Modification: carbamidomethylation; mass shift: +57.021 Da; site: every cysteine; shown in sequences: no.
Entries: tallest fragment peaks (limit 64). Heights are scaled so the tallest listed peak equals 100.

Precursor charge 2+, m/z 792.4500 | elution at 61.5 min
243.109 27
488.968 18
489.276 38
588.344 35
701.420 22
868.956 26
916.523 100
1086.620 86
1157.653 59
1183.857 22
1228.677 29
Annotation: 243.109 is int. GNA, 489.276 is y(4), 588.344 is y(5), 701.420 is y(6), 916.523 is y(8), 1086.620 is y(9), 1157.653 is y(10), 1228.677 is y(11)
Peptide call: AIGNAAK(+42.01)SQIVTNVR
ID confidence: secure, 99%
Alternatives: nothing close
Modified residues: acetylation on K7
Molecular formula: C67H118N22O22
Calculated mass: 1582.8791 Da
Error: +4.0 ppm
Intensity explained: 86%
Bond coverage: 7 of 14
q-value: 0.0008
Protein's organism: Homo sapiens
Residues whose order the peaks leave open: A1-N4, S8-Q9, T12-R15

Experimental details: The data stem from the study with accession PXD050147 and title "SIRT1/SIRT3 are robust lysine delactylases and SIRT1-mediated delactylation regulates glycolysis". This one is from Homo sapiens. The study asks whether the sirtuins SIRT1 and SIRT3 remove lysine lactylation (Kla) and which proteins they target. Proteins from wild-type, SIRT1 knockout and SIRT3 knockout HepG2 cells were digested, and lactylated or acetylated peptides were enriched with pan-specific antibodies and quantified. Sample details: strain: HepG2; material: cells; health: hepatoblastoma; genotype: wild type; extract: lysine acetylation peptide enrichment (pan anti-Kac). enzyme=trypsin. Acquired on Q Exactive HF with HCD.